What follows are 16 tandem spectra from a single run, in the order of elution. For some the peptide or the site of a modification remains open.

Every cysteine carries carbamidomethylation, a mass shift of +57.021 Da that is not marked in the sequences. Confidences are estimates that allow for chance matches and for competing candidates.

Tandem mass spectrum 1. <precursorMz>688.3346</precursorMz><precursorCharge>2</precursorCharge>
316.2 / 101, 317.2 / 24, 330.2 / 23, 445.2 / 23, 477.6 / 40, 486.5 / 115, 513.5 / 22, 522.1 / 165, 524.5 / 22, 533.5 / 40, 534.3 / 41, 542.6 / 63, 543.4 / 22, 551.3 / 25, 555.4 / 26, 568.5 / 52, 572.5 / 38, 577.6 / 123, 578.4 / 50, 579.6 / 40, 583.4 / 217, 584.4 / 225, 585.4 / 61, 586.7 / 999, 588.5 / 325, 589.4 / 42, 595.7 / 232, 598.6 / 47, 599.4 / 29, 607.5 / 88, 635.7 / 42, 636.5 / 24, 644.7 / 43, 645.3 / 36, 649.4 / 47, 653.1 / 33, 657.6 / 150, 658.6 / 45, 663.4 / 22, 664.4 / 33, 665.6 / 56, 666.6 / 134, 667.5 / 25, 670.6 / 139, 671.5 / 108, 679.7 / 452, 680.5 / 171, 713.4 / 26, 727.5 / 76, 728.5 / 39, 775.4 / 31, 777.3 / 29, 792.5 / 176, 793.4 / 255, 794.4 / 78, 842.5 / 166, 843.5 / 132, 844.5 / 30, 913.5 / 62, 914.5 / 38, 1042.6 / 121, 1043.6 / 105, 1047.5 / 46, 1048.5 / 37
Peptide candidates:
- AEKNRKDAEEW (99%)
Explained peaks: 534.3: y(4), 649.4: y(5), 777.3: y(6), 1047.5: y(8), 588.5: y(9)++, 727.5: b(6), 842.5: b(7), 913.5: b(8), 1042.6: b(9), 522.1: b(9)++, 586.7: b(10)++, 316.2: y(2)-H2O, 445.2: y(3)-H2O, 679.7: parent-H2O++, 728.5: b(6) 13C, 914.5: b(8) 13C, 1048.5: y(8) 13C

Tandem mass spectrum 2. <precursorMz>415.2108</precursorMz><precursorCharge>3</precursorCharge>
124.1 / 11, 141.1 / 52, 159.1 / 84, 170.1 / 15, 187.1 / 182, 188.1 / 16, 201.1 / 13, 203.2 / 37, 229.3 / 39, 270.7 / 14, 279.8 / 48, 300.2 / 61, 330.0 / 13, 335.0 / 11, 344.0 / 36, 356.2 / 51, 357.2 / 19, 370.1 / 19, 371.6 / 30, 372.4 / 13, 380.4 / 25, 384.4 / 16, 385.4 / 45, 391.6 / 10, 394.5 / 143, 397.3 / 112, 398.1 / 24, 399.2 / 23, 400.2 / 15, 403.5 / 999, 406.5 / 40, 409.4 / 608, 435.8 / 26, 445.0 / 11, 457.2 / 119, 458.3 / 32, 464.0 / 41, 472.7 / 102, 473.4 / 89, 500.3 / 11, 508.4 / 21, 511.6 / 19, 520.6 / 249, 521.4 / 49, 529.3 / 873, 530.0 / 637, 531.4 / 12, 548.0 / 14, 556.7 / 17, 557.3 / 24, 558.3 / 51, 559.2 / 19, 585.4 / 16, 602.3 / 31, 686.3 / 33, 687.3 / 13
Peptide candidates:
- GEIKEETTSHL (99%)
Explained peaks: 356.2: y(3), 457.2: y(4), 229.3: y(4)++, 558.3: y(5), 472.7: y(8)++, 529.3: y(9)++, 187.1: b(2), 300.2: b(3), 557.3: b(5), 686.3: b(6), 394.5: b(7)++, 520.6: y(9)-H2O++, 159.1: a(2), 409.4: parent-H2O+++, 458.3: y(4) 13C, 559.2: y(5) 13C

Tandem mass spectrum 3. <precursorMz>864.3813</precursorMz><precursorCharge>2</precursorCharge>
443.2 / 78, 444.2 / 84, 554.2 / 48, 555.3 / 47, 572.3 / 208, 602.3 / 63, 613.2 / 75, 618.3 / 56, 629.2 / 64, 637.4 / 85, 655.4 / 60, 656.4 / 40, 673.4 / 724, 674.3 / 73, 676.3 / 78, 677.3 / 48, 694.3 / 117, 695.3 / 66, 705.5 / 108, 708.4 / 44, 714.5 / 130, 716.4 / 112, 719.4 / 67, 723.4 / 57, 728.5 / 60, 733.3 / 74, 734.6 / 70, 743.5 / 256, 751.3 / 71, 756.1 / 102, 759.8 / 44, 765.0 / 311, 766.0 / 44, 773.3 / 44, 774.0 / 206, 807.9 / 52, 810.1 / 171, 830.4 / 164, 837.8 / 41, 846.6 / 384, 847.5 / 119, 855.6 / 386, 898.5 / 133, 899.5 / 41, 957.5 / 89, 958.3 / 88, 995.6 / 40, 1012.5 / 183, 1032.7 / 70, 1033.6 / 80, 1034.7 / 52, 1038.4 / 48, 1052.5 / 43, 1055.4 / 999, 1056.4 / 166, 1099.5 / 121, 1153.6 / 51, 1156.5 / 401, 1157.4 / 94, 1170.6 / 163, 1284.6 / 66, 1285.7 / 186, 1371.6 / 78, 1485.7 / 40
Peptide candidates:
- IENSKTPQNSADCTY (99%)
Explained peaks: 443.2: y(3), 629.2: y(5), 716.4: y(6), 830.4: y(7), 1055.4: y(9), 1156.5: y(10), 1284.6: y(11), 1371.6: y(12), 1485.7: y(13), 743.5: y(13)++, 807.9: y(14)++, 444.2: b(4), 572.3: b(5), 673.4: b(6), 898.5: b(8), 1012.5: b(9), 1099.5: b(10), 1170.6: b(11), 1285.7: b(12), 774.0: b(14)++, 1038.4: y(9)-NH3, 554.2: b(5)-H2O, 655.4: b(6)-H2O, 995.6: b(9)-NH3, 1153.6: b(11)-NH3, 765.0: b(14)-H2O++, 855.6: parent-H2O++, 674.3: b(6) 13C, 899.5: b(8) 13C, 1056.4: y(9) 13C, 1157.4: y(10) 13C

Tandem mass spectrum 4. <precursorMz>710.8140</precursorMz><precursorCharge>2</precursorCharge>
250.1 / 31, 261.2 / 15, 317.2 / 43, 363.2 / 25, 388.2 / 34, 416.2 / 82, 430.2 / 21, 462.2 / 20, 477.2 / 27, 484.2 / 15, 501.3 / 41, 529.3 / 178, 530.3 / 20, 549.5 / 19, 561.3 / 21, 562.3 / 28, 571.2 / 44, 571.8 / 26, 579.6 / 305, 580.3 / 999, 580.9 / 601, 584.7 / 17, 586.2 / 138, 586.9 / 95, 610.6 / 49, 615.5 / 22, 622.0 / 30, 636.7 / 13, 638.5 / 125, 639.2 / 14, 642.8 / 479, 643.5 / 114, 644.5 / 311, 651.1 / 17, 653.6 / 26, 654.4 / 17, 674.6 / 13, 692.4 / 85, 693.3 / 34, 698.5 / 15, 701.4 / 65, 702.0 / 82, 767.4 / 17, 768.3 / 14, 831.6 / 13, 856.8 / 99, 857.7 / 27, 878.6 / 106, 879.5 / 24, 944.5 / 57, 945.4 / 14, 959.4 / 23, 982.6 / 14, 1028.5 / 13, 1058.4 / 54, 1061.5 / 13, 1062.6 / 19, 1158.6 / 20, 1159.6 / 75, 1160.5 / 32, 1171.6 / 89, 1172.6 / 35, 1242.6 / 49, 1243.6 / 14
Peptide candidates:
- CSTQPDGNVVIAC (90%)
Explained peaks: 250.1: y(2), 363.2: y(3), 462.2: y(4), 561.3: y(5), 944.5: y(9), 477.2: b(4), 959.4: b(9), 1058.4: b(10), 1171.6: b(11), 702.0: parent-H2O++, 945.4: y(9) 13C, 1172.6: b(11) 13C

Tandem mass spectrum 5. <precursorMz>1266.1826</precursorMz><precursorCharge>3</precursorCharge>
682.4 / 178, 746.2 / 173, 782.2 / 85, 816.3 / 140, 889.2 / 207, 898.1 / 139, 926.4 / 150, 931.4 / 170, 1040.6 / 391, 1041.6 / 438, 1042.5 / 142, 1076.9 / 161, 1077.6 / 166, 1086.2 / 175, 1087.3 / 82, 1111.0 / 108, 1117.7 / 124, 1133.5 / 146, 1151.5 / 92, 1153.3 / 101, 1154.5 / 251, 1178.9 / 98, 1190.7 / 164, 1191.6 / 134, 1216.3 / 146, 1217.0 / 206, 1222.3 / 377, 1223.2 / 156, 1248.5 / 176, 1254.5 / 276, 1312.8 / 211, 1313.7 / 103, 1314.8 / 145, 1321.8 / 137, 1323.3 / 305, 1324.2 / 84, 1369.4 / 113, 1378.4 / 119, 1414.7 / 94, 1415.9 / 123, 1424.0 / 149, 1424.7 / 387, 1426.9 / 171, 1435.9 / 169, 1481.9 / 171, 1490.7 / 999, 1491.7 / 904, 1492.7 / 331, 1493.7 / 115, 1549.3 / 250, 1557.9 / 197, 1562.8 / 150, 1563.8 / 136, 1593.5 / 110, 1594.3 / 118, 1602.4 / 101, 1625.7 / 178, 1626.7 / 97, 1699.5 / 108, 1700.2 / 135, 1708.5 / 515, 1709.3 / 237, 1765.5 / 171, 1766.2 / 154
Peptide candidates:
- EHNPDQLDSDSDRIGDTCDNNQDIDEDGHQNNL as its M+1 isotope (75%)
- EHNPDQLDSDSDRIGDTCDN[Deamidated]NQDIDEDGHQNNL (5%)
Explained peaks (best match): 682.4: y(6), 926.4: y(8), 1041.6: y(9), 1154.5: y(10), 1625.7: y(14), 1323.3: y(23)++, 1424.0: y(25)++, 1481.9: y(26)++, 1602.4: y(28)++, 1708.5: y(30)++, 1765.5: y(31)++, 1151.5: b(10), 898.1: b(16)++, 1086.2: b(19)++, 1321.8: b(23)++, 1378.4: b(24)++, 1435.9: b(25)++, 1557.9: b(27)++, 816.3: b(7)-H2O, 931.4: b(8)-H2O, 1222.3: y(21)++ or b(32)+++, 1042.5: y(9) 13C, 1626.7: y(14) 13C

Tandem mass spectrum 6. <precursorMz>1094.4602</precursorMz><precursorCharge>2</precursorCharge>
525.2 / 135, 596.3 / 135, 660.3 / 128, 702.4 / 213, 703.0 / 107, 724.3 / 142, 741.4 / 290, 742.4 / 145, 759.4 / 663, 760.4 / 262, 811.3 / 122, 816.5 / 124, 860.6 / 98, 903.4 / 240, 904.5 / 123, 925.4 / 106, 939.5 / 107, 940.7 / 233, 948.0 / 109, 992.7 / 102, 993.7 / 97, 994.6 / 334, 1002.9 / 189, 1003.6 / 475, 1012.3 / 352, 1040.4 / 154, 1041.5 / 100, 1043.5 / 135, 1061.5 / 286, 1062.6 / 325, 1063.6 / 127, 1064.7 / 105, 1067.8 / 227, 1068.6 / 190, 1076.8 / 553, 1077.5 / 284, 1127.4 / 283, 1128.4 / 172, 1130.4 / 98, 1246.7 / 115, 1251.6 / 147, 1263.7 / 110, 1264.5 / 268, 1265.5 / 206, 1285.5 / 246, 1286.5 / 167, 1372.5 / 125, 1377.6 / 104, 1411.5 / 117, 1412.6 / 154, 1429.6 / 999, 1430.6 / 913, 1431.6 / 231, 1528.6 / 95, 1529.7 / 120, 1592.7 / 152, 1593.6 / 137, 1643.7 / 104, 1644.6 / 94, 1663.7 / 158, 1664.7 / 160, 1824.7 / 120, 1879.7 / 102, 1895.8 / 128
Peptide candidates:
- N[Deamidated]LTSQDVGSGTSN[Deamidated]NSQACAQF (80%)
- NLTSQ[Deamidated]DVGSGTSN[Deamidated]NSQACAQF (15%)
Explained peaks (best match): 525.2: y(4), 596.3: y(5), 724.3: y(6), 811.3: y(7), 925.4: y(8), 1040.4: y(9), 1127.4: y(10), 1285.5: y(12), 1372.5: y(13), 1429.6: y(14), 1528.6: y(15), 1643.7: y(16), 660.3: b(6), 759.4: b(7), 816.5: b(8), 903.4: b(9), 1061.5: b(11), 1263.7: b(13), 1377.6: b(14), 1592.7: b(16), 1663.7: b(17), 1412.6: y(14)-NH3, 741.4: b(7)-H2O, 1043.5: b(11)-H2O, 1130.4: b(12)-H2O, 760.4: b(7) 13C, 904.5: b(9) 13C, 1041.5: y(9) 13C, 1128.4: y(10) 13C, 1286.5: y(12) 13C, 1430.6: y(14) 13C, 1593.6: b(16) 13C, 1644.6: y(16) 13C, 1664.7: b(17) 13C

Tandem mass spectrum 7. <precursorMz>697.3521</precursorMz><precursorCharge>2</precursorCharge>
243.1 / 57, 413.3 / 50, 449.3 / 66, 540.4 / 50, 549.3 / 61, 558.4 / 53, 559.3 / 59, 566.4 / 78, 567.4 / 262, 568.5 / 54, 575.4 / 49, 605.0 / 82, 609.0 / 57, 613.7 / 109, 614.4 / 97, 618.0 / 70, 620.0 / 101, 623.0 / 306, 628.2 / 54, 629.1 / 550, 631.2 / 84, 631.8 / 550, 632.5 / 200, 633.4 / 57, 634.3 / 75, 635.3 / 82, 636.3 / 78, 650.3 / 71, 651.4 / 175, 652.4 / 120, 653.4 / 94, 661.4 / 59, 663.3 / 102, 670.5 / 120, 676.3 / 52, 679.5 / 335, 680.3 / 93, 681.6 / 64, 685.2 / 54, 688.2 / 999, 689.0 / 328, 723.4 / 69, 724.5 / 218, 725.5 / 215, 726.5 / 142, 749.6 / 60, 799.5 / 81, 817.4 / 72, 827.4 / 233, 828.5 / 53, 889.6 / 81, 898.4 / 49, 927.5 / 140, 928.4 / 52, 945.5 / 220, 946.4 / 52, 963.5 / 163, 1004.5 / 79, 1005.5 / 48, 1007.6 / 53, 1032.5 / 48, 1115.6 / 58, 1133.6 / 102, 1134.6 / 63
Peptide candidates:
- EFLN[Deamidated]GRVQSTEL (98%)
Explained peaks: 449.3: y(4), 676.3: y(6), 889.6: y(8), 817.4: b(7), 945.5: b(8), 1032.5: b(9), 1133.6: b(10), 567.4: b(10)++, 631.8: b(11)++, 243.1: y(2)-H2O, 799.5: b(7)-H2O, 927.5: b(8)-H2O, 1115.6: b(10)-H2O, 688.2: parent-H2O++, 946.4: b(8) 13C, 1134.6: b(10) 13C

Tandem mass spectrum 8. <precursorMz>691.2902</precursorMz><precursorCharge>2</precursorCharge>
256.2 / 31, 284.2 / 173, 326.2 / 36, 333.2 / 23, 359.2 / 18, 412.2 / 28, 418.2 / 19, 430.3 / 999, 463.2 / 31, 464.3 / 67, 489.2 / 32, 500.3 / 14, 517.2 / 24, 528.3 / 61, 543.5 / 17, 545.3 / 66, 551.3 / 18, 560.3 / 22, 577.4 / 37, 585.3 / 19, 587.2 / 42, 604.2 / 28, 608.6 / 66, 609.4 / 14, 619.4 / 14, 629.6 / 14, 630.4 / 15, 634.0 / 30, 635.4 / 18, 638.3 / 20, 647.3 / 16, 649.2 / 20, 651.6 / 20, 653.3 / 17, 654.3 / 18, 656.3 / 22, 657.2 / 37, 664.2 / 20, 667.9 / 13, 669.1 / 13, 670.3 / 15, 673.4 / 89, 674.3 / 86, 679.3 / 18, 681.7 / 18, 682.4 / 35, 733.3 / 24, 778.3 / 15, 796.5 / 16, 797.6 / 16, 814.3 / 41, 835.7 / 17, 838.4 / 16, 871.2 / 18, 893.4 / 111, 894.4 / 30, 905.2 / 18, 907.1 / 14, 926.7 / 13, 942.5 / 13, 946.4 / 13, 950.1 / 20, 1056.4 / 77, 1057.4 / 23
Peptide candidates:
- DPLYCESVHN[Deamidated]F (98%)
Explained peaks: 517.2: y(4), 604.2: y(5), 733.3: y(6), 893.4: y(7), 1056.4: y(8), 634.0: y(10)++, 326.2: b(3), 489.2: b(4), 587.2: y(5)-NH3, 682.4: parent-H2O++, 894.4: y(7) 13C, 1057.4: y(8) 13C

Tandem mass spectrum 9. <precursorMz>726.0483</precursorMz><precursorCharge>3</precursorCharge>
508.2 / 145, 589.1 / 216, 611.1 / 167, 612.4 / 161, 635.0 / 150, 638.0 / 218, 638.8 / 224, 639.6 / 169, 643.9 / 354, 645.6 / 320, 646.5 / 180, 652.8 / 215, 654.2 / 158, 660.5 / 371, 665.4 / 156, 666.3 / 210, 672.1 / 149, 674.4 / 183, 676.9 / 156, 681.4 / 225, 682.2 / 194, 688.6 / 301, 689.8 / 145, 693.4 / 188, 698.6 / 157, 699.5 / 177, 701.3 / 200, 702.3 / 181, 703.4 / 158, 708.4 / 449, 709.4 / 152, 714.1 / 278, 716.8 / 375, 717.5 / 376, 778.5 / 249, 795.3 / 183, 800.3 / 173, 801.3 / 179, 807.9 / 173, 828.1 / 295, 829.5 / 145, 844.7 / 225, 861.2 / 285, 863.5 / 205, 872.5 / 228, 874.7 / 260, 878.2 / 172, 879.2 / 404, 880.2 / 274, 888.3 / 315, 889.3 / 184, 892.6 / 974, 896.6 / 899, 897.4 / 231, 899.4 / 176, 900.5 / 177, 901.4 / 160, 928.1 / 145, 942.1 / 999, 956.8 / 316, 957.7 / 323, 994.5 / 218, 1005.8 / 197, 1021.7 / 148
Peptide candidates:
- VIDRKPYPDDENLVEVKF (70%)
Explained peaks: 652.8: y(11)++, 612.4: b(5), 872.5: b(7), 778.5: b(13)++, 828.1: b(14)++, 892.6: b(15)++, 942.1: b(16)++

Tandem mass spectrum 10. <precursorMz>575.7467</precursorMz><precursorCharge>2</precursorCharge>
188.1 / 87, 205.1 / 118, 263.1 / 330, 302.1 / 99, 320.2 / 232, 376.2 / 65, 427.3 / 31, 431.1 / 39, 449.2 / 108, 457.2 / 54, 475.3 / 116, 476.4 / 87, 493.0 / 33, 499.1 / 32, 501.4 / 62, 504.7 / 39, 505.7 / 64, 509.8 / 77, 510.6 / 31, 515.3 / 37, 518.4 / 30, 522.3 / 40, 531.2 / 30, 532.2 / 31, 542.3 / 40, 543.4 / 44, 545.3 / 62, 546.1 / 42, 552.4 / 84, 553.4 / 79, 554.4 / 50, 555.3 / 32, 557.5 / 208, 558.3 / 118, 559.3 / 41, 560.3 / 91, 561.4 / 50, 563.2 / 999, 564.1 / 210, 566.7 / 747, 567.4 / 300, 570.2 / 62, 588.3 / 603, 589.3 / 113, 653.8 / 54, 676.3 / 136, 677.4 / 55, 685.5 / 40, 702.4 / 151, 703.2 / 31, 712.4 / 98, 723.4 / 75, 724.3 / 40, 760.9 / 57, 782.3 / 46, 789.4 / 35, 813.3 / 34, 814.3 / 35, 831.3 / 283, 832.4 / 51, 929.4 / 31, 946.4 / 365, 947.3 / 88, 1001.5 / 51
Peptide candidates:
- CGGSLINEN[Deamidated]W (99%)
Explained peaks: 205.1: y(1), 320.2: y(2), 449.2: y(3), 563.2: y(4), 676.3: y(5), 789.4: y(6), 475.3: b(5), 588.3: b(6), 702.4: b(7), 831.3: b(8), 946.4: b(9), 188.1: y(1)-NH3, 302.1: y(2)-H2O, 431.1: y(3)-H2O, 545.3: y(4)-H2O, 457.2: b(5)-H2O, 570.2: b(6)-H2O, 813.3: b(8)-H2O, 814.3: b(8)-NH3, 929.4: b(9)-NH3, 560.3: a(6), 566.7: parent-H2O++, 564.1: y(4) 13C, 589.3: b(6) 13C, 677.4: y(5) 13C, 703.2: b(7) 13C, 832.4: b(8) 13C, 947.3: b(9) 13C

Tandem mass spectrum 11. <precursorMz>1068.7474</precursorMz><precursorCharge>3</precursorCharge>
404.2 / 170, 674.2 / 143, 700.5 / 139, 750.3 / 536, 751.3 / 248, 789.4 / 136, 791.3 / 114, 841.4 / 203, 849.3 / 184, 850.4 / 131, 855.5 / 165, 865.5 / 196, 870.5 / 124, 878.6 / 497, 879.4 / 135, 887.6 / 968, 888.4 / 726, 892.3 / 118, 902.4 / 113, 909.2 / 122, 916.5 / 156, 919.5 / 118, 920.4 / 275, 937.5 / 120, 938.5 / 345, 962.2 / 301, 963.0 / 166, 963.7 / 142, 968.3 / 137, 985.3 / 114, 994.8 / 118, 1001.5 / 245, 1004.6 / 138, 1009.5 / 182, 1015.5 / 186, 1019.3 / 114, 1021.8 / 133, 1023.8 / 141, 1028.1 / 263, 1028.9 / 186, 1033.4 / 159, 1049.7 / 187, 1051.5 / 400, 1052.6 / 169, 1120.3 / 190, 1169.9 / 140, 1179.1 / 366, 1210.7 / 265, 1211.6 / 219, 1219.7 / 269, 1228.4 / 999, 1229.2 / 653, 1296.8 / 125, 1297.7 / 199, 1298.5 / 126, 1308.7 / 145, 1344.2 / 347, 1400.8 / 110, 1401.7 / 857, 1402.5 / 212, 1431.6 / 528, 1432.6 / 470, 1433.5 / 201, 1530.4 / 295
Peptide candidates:
- HCECSPGSCGPGLDCVPEGDALVCADPCQ (90%)
Explained peaks: 404.2: y(3), 750.3: y(6), 849.3: y(7), 962.2: y(8), 1033.4: y(9), 1431.6: y(13), 1530.4: y(14), 674.2: b(5), 887.6: b(16)++, 1228.4: b(23)++, 1400.8: b(26)++, 751.3: y(6) 13C, 1432.6: y(13) 13C

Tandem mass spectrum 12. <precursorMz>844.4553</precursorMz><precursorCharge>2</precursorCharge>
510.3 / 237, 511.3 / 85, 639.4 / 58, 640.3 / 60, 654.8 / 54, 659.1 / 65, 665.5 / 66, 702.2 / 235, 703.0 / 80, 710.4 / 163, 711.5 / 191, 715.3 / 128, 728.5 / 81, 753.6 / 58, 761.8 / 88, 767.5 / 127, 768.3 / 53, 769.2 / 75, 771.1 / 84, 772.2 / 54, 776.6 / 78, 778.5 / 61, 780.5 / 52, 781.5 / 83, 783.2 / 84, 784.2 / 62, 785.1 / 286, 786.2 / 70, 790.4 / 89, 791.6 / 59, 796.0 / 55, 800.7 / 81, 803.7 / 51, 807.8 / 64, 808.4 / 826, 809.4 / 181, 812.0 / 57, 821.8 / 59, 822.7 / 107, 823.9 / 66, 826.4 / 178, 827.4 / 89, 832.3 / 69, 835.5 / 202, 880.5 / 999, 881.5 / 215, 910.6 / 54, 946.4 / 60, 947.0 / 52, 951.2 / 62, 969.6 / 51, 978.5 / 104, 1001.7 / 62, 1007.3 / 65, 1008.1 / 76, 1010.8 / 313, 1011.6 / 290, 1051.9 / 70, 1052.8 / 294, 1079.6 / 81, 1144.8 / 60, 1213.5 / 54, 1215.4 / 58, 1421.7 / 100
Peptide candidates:
- RVVAQGVGIPEDSIFT (90%)
Explained peaks: 808.4: y(7), 978.5: y(9), 710.4: b(7), 767.5: b(8), 880.5: b(9), 1421.7: b(14), 785.1: b(15)++, 790.4: y(7)-H2O, 711.5: b(14)++ or y(6), 835.5: parent-H2O++, 809.4: y(7) 13C, 881.5: b(9) 13C

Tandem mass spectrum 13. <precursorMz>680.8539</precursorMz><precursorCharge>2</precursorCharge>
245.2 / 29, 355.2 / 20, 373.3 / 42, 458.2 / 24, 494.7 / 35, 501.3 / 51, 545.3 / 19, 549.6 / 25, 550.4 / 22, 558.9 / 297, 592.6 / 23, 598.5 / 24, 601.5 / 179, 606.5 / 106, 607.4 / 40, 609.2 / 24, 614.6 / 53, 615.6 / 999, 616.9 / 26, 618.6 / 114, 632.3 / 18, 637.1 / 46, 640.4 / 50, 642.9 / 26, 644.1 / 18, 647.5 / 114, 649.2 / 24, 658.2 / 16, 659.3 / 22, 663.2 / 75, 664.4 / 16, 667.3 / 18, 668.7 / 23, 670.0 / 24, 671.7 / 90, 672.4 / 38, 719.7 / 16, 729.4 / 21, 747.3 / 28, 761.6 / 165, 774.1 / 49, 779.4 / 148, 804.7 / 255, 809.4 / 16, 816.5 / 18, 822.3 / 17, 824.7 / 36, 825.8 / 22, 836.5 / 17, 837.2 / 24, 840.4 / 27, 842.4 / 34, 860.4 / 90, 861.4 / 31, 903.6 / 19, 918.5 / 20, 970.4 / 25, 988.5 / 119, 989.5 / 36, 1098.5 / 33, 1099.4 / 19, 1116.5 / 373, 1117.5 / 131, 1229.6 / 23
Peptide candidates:
- IAGTN[Deamidated]SSDLQQIL (90%)
Explained peaks: 245.2: y(2), 373.3: y(3), 501.3: y(4), 458.2: b(5), 545.3: b(6), 632.3: b(7), 747.3: b(8), 860.4: b(9), 988.5: b(10), 1116.5: b(11), 355.2: y(3)-H2O, 842.4: b(9)-H2O, 970.4: b(10)-H2O, 1098.5: b(11)-H2O, 671.7: parent-H2O++, 861.4: b(9) 13C, 989.5: b(10) 13C, 1117.5: b(11) 13C

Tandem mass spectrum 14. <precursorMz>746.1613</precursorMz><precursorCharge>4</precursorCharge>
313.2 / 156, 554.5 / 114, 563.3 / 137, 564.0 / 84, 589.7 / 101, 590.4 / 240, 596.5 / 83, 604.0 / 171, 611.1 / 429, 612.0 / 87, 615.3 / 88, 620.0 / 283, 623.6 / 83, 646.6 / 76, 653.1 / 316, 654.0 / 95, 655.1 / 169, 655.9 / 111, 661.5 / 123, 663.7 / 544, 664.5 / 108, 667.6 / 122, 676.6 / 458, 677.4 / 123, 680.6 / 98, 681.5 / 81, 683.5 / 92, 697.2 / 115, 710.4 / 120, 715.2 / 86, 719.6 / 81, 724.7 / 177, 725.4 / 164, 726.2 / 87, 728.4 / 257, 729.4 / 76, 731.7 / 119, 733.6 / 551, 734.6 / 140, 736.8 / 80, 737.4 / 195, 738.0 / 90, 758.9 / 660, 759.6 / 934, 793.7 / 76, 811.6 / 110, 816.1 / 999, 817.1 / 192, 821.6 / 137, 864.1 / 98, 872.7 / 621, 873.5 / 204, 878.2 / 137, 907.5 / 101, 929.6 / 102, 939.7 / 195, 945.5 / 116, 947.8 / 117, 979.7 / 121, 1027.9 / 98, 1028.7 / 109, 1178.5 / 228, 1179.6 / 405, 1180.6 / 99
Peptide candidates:
- AVRIQLEN[Deamidated]VTLLNPDPAEGPKPRPAVW (75%)
- AVRIQ[Deamidated]LENVTLLNPDPAEGPKPRPAVW (10%)
Explained peaks (best match): 725.4: y(6), 653.1: y(12)++, 710.4: y(13)++, 758.9: y(14)++, 816.1: y(15)++, 872.7: y(16)++, 563.3: b(10)++, 676.6: b(12)++, 733.6: b(13)++, 793.7: b(7)-NH3, 907.5: b(8)-H2O, 620.0: b(11)++ or y(17)+++

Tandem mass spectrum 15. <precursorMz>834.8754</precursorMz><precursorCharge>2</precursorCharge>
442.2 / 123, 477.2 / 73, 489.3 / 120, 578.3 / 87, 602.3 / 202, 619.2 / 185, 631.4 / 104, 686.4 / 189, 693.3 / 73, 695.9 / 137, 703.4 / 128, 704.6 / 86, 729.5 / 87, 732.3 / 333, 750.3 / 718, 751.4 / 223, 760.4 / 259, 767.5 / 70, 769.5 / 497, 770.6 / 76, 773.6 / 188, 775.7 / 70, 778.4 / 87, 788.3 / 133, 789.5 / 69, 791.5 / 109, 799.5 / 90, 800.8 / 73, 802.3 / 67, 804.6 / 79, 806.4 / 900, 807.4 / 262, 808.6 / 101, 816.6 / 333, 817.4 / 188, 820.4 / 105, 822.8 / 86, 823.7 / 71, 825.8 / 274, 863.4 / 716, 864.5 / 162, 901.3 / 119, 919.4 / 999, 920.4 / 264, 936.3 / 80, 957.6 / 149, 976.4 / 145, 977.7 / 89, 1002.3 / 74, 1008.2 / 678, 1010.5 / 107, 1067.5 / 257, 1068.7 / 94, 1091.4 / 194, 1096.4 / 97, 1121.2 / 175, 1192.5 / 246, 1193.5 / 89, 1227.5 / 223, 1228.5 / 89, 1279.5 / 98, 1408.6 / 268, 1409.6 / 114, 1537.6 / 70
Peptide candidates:
- VGADVCGFLGN[Deamidated]TSEEL (99%)
Explained peaks: 477.2: y(4), 578.3: y(5), 693.3: y(6), 750.3: y(7), 863.4: y(8), 1010.5: y(9), 1067.5: y(10), 1227.5: y(11), 442.2: b(5), 602.3: b(6), 806.4: b(8), 919.4: b(9), 976.4: b(10), 1091.4: b(11), 1192.5: b(12), 1279.5: b(13), 1408.6: b(14), 1537.6: b(15), 732.3: y(7)-H2O, 788.3: b(8)-H2O, 901.3: b(9)-H2O, 778.4: a(8), 825.8: parent-H2O++, 751.4: y(7) 13C, 789.5: b(8)-H2O 13C, 807.4: b(8) 13C, 864.5: y(8) 13C, 920.4: b(9) 13C, 1068.7: y(10) 13C, 1193.5: b(12) 13C, 1228.5: y(11) 13C, 1409.6: b(14) 13C

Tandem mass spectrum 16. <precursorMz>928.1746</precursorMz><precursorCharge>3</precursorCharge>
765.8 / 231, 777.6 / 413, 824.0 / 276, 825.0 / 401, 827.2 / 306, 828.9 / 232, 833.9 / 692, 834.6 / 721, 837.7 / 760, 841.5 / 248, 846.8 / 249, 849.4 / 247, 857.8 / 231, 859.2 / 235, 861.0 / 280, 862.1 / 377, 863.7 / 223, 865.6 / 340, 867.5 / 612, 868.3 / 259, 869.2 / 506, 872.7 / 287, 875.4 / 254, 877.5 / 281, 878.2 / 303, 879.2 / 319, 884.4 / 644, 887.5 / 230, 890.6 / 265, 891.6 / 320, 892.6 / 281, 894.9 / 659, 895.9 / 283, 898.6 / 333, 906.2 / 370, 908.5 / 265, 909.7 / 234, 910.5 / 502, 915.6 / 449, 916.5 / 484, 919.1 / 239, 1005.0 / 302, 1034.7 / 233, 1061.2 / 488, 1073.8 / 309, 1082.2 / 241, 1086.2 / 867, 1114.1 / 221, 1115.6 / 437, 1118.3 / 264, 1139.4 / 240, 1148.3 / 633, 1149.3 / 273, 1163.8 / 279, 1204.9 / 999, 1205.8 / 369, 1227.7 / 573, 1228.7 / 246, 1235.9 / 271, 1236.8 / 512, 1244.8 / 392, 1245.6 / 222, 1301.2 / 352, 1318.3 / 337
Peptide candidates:
- NPDLIRKQDATSTIISITNNVIGQGL as its M+1 isotope (60%)
- NPDLIRKQDATSTIISITN[Deamidated]NVIGQGL (15%)
- NPDLIRKQDATSTIISITNN[Deamidated]VIGQGL (10%)
Explained peaks (best match): 915.6: y(9), 1115.6: y(11), 857.8: y(24)+++, 837.7: b(7), 777.6: b(14)++, 833.9: b(15)++, 877.5: b(16)++, 1148.3: b(21)++, 1204.9: b(22)++, 1139.4: b(21)-H2O++

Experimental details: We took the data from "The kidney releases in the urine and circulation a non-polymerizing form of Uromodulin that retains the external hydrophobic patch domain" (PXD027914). The specimen is from Homo sapiens. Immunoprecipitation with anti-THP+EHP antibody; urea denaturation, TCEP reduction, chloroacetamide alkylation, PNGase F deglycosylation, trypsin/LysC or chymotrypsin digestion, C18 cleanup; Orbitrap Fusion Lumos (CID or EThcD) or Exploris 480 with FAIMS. The sample: method: Orbitrap Fusion Lumos, chymotrypsin digest, CID. The proteins underwent chymotrypsin digestion. The data were collected using CID fragmentation. Fragment masses are of low resolution, good to about 0.5 m/z.